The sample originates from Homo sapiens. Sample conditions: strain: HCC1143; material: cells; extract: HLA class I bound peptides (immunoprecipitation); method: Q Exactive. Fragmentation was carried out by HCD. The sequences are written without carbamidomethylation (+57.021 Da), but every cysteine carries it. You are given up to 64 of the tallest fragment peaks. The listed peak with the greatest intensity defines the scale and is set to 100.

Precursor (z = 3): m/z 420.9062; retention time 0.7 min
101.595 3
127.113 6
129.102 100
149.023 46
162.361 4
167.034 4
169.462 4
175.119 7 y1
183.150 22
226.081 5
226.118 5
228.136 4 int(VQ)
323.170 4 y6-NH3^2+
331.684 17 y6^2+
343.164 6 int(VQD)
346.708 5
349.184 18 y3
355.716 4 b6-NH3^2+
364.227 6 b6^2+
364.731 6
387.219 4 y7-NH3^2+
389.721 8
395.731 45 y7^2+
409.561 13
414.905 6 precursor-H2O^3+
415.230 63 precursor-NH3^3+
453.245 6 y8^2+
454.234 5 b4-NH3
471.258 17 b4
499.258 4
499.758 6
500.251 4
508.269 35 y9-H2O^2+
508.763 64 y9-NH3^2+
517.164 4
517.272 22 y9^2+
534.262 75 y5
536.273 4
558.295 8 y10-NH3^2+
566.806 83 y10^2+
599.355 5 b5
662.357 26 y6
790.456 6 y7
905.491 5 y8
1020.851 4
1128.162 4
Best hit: KVQDKKNASSR, probability 99%
Mods: none
Chemical formula: C51H93N19O18
Error: +1.7 ppm
Taxon: Homo sapiens
Residues the ladder does not order: N7-A8